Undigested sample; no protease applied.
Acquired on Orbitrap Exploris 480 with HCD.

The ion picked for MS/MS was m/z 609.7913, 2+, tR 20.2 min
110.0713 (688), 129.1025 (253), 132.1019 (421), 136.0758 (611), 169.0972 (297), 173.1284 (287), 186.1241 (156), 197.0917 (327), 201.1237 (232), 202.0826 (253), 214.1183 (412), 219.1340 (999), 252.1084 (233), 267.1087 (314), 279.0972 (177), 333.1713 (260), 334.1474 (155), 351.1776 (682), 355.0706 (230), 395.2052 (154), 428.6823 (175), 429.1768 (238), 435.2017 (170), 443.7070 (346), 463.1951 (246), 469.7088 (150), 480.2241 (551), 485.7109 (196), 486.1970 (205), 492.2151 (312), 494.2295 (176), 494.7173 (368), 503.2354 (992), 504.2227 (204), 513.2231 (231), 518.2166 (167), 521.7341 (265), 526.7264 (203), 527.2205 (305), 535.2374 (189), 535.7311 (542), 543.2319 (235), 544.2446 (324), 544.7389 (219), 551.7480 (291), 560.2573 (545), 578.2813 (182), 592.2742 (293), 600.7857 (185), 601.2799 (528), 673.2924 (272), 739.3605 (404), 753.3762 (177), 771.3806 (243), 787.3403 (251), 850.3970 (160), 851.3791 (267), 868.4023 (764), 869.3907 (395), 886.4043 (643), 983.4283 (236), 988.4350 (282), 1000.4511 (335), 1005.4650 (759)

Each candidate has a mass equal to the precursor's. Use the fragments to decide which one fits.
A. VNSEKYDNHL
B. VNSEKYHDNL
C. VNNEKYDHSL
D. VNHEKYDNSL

D
Matched b and y ions: 7 for A, 7 for B, 8 for C and 15 for D.

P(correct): 99%
Labelled peaks: 132.1019 y1 | 219.1340 y2 | 739.3605 y6 | 868.4023 y7 | 1005.4650 y8 | 503.2354 y8^2 | 560.2573 y9^2 | 214.1183 b2 | 351.1776 b3 | 480.2241 b4 | 771.3806 b6 | 886.4043 b7 | 443.7070 b7^2 | 1000.4511 b8 | 544.2446 b9^2 | 201.1237 y2-H2O | 850.3970 y7-H2O | 851.3791 y7-NH3 | 988.4350 y8-NH3 | 494.2295 y8-H2O^2 | 494.7173 y8-NH3^2 | 551.7480 y9-NH3^2 | 197.0917 b2-NH3 | 334.1474 b3-NH3 | 463.1951 b4-NH3 | 983.4283 b8-NH3 | 492.2151 b8-NH3^2 | 535.2374 b9-H2O^2 | 535.7311 b9-NH3^2 | 186.1241 a2 | 600.7857 prec-H2O^2 | 601.2799 prec-NH3^2 | 202.0826 int. NS | 252.1084 int. NH | 267.1087 int. HE | 279.0972 int. YD | 395.2052 int. HEK | 110.0713 Imm-H | 136.0758 Imm-Y